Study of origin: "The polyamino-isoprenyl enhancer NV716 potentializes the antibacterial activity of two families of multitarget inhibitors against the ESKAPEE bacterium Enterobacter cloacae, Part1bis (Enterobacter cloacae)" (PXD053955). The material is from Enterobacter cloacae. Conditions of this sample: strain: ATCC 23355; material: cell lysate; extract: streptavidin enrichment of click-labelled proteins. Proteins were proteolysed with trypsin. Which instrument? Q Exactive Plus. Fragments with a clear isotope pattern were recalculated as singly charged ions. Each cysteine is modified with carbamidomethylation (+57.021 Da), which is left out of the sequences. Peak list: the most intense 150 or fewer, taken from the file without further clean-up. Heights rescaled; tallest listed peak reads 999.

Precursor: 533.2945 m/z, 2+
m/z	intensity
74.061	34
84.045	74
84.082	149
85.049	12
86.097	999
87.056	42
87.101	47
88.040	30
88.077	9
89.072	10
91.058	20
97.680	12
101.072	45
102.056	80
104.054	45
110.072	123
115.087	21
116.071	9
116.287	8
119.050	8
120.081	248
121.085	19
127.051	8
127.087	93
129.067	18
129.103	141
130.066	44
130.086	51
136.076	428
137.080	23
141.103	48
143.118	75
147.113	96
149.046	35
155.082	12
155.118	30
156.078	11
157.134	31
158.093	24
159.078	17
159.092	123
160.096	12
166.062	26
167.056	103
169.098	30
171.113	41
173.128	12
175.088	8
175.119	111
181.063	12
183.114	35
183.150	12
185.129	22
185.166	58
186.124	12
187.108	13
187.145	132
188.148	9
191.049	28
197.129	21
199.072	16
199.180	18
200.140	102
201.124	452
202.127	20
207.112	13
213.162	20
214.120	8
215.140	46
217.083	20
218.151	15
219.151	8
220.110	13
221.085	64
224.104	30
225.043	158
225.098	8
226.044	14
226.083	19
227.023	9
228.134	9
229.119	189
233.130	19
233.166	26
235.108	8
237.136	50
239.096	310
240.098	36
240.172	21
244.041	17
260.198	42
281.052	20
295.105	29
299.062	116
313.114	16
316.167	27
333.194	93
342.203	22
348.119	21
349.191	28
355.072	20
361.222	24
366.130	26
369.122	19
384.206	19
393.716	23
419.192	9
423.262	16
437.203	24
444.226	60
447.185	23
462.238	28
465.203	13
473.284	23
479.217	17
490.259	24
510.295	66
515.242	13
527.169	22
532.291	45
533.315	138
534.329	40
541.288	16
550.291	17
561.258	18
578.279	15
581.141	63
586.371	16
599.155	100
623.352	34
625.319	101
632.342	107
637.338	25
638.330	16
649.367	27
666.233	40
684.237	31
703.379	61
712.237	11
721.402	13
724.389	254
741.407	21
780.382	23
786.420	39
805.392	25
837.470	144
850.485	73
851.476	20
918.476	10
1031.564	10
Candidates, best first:
#1 DLIVDSYIK: 99%
Modifications: none
Error: -0.9 ppm
Precursor neutral mass: 1064.574 Da
Fragment matches: {"147.11": "y1", "260.20": "y2", "423.26": "y3", "510.30": "y4", "625.32": "y5", "724.39": "y6", "837.47": "y7", "229.12": "b2", "342.20": "b3", "129.10": "y1-H2O", "130.09": "y1-NH3", "88.04": "a1", "201.12": "a2", "348.12": "DSY-H2O internal", "366.13": "DSY internal", "479.22": "DSYI internal", "84.08": "imm K-NH3", "86.10": "imm L/I", "136.08": "imm Y", "87.10": "imm L/I isotope", "137.08": "imm Y isotope", "202.13": "a2 isotope"}